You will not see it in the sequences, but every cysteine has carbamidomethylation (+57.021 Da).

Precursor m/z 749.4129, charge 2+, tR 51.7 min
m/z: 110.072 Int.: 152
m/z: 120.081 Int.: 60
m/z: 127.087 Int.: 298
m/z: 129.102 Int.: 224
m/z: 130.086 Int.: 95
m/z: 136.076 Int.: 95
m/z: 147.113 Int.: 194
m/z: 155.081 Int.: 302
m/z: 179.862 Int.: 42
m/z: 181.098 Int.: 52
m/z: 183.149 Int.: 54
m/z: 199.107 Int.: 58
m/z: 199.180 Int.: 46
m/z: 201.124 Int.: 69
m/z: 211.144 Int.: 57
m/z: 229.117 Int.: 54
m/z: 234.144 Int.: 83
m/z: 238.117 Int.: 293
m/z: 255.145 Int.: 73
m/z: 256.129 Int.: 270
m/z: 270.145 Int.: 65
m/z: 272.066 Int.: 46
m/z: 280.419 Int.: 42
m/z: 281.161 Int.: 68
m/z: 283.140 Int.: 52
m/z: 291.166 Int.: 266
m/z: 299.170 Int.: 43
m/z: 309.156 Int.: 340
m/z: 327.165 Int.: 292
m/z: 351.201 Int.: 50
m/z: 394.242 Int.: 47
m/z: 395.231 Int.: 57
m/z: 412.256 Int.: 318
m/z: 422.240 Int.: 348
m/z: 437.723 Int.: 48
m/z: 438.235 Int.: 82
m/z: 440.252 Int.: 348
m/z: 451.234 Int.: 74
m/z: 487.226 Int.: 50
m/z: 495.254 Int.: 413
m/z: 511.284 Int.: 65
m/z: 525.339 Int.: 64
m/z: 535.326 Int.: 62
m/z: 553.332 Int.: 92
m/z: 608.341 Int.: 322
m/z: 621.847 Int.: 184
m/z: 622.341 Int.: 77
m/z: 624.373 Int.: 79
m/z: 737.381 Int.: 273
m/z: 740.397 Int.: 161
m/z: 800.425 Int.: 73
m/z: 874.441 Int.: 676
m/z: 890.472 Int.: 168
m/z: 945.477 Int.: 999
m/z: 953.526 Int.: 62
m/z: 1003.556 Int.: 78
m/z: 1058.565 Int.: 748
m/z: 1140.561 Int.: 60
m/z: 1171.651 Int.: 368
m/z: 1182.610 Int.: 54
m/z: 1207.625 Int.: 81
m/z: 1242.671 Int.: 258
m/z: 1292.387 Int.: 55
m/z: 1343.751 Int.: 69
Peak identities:
- y1, 147.113
- y2, 234.144
- y3, 291.166
- y4, 438.235
- y5, 495.254
- y6, 608.341
- y7, 737.381
- y8, 874.441
- y8++, 437.723
- y9, 945.477
- y10, 1058.565
- y11, 1171.651
- y12, 1242.671
- y12++, 621.847
- y13, 1343.751
- b2, 155.081
- b3, 256.129
- b4, 327.165
- b5, 440.252
- b6, 553.332
- b7, 624.373
- b9, 890.472
- b10, 1003.556
- b12, 1207.625
- y1-H2O, 129.102
- y1-NH3, 130.086
- b3-H2O, 238.117
- b4-H2O, 309.156
- b5-H2O, 422.240
- b6-H2O, 535.326
- a2, 127.087
- a4, 299.170
- a5, 412.256
- a6, 525.339
- precursor-H2O++, 740.397
- int(PT-H2O), 181.098
- int(PT), 199.107
- int(PTA), 270.145
- immonium H, 110.072
- immonium F, 120.081
Best hit: GPTALLAHEIGFGSK
Estimated probability: 90%
PTMs: none | Chemical formula: C68H108N18O20 | Mass error: +8.4 ppm | Intensity explained: 87% | Source protein: Parkinson disease protein 7 (PARK7, Q99497) | Protein positions: 108-122 | Neutral mass: 1496.811 Da | Residues the ladder does not order: G1-P2

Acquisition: The specimen is from Homo sapiens. Note that fragmentation was by HCD.